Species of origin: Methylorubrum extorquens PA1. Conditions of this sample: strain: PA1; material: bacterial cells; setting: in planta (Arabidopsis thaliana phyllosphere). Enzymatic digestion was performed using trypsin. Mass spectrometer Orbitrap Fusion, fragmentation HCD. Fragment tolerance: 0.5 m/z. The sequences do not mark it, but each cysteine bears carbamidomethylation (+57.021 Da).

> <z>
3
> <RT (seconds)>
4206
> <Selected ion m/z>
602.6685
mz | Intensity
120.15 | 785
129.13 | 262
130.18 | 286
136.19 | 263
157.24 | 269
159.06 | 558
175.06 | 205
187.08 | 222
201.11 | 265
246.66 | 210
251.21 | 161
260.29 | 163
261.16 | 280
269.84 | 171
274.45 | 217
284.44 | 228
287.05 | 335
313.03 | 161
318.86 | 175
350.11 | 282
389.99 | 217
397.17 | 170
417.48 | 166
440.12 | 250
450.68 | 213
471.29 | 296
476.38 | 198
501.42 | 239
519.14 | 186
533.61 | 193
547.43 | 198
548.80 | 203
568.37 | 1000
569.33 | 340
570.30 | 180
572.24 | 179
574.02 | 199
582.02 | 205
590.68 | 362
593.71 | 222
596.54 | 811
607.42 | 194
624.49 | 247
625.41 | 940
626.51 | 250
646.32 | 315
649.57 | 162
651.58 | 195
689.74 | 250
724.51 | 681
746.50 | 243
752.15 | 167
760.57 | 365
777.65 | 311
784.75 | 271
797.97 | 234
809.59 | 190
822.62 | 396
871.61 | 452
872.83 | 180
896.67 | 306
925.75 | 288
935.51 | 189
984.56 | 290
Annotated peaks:
y6: 568.37
y7: 625.41
y8: 724.51
y9: 871.61
y10: 984.56
y15++: 760.57
b2: 159.06
b3: 287.05
b9: 935.51
y1-H2O: 129.13
y7-H2O: 607.42
y5 or b5: 471.29
imm F: 120.15
y6 iso1: 569.33
y7 iso1: 626.51
Hits:
1. TGQALDHVLFVGPPGLGK (0.90)
Elemental formula: C83H132N22O23
Calculated mass: 1804.9836 Da
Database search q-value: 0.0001
Protein: Holliday junction branch migration complex subunit RuvB (ruvB, A0A1S1P2T6)
Protein positions: 55-72
Measured neutral mass: 1804.984 Da